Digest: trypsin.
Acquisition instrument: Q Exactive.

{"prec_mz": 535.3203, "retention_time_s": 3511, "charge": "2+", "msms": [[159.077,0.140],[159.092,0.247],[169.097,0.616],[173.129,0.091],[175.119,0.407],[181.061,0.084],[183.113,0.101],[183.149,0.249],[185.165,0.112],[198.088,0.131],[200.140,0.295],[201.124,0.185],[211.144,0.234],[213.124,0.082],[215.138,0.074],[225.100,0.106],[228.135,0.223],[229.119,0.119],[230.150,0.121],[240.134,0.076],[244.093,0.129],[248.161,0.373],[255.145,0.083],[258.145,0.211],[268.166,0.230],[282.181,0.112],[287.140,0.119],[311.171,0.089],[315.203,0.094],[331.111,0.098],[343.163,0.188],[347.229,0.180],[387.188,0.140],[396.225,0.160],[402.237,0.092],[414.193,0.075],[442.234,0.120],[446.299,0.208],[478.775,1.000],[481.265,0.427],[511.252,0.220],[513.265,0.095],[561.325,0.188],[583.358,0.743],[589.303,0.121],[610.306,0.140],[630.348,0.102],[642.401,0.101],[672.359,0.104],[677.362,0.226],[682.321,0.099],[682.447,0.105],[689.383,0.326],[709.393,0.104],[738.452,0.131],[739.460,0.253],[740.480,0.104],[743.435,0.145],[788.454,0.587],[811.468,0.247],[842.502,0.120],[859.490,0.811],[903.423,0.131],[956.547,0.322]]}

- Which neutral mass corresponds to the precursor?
  Mass (neutral) 1068.626 Da, computed as (m/z − 1.00728) × 2.

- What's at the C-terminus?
  The residue is lysine (K).

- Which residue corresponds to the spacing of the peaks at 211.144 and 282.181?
  For a gap of 71.037, the match is alanine (A), with residue mass 71.037.

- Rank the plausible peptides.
  1. IPAVQDVVTK	0.99

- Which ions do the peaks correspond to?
  y9++ at 478.775, y8 at 859.490, y7 at 788.454, y2 at 248.161, y6 at 689.383, y9 at 956.547, a2 at 183.149, b2 at 211.144, PAV internal at 268.166, PAVQD internal at 511.252, y4 at 446.299, y5 at 561.325, VQD internal at 343.163, y3 at 347.229, PAVQ internal at 396.225, y2-H2O at 230.150, b3 at 282.181, y6-NH3 at 672.359

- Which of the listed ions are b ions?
  b2 and b3.

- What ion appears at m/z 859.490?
  The peak at m/z 859.490 is the ion y8, which here means the last 8 residues (AVQDVVTK), charge 1+.

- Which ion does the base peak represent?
  m/z 478.775, ion y9++, the last 9 residues (PAVQDVVTK), charge 2+.

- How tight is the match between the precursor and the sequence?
  +7.6 ppm, based on a calculated m/z of 535.3162.